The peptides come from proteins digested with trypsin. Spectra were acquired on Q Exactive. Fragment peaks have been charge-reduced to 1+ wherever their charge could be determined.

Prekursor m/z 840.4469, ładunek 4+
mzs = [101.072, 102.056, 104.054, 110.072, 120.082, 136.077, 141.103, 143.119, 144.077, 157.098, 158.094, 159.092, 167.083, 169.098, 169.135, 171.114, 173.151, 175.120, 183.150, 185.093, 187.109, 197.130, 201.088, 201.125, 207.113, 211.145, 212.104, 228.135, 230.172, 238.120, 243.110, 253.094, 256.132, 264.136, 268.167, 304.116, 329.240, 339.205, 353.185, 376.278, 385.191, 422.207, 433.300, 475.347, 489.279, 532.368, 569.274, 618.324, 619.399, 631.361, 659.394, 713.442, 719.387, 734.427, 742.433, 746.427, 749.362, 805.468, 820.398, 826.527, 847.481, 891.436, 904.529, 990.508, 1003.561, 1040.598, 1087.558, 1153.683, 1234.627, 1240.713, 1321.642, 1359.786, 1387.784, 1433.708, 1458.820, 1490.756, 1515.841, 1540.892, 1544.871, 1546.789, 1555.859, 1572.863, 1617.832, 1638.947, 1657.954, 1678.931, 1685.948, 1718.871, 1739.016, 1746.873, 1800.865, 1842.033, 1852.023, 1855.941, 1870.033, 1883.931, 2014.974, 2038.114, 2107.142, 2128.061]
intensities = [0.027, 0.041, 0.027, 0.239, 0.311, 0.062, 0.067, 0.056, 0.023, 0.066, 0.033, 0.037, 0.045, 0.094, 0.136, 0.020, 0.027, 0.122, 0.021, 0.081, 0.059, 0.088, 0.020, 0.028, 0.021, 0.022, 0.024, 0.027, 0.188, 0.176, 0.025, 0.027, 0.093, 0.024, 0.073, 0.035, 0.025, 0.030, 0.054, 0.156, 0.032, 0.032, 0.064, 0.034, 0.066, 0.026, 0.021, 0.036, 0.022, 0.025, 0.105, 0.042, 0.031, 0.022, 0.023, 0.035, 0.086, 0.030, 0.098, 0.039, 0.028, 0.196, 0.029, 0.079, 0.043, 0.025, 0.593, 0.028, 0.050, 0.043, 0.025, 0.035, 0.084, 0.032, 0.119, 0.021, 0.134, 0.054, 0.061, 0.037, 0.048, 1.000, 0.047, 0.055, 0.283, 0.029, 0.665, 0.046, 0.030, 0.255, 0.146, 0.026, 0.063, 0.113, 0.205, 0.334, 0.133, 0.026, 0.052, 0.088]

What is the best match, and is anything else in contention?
{"[TMT6plex]-VTERPEVISFAGGLPSPASFPVAAMEAATAR": "99%"}

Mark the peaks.
102.056 [imm(E)] | 104.054 [imm(M)] | 120.082 [imm(F)] | 141.103 [int(PA-CO)] | 143.119 [int(GL-CO)] | 157.098 [int(PS-CO)] | 158.094 [y1-NH3+] | 167.083 [int(PS-H2O)] | 169.098 [int(PA)] | 169.135 [int(PV-CO)] | 171.114 [int(GL)] | 175.120 [y1+] | 183.150 [int(LP-CO)] | 185.093 [int(PS)] | 197.130 [int(PV)] | 201.088 [int(EA)] | 201.125 [int(IS)] | 211.145 [int(LP)] | 228.135 [int(GGL)] | 230.172 [tag ion] | 238.120 [int(SPA-H2O)] | 256.132 [int(SPA)] | 268.167 [int(GLP)] | 329.240 [b1+] | 339.205 [int(PVAA)] | 353.185 [int(PSPA)] | 489.279 [y5+] | 618.324 [y6+] | 749.362 [y7+] | 820.398 [y8+] | 891.436 [y9+] | 990.508 [y10+] | 1040.598 [b7+] | 1087.558 [y11+] | 1153.683 [b8+] | 1234.627 [y12+] | 1240.713 [b9+] | 1359.786 [a10+] | 1387.784 [b10+] | 1458.820 [b11+] | 1515.841 [b12+] | 1544.871 [a13+] | 1572.863 [b13+] | 1657.954 [a14+] | 1685.948 [b14+] | 1842.033 [a16+] | 1852.023 [b16-H2O+] | 1870.033 [b16+] | 1883.931 [y20-NH3+] | 2038.114 [b18+] | 2107.142 [b19-H2O+]

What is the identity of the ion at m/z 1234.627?
For m/z 1234.627, the assignment is y12+: the last 12 residues (FPVAAMEAATAR), charge 1+.

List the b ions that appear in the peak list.
b1, b7, b8, b9, b10, b11, b12, b13, b14, b16 and b18.

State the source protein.
PLP-dependent aminotransferase family protein (H16_A2662, Q0K8C9), residues 23 to 53.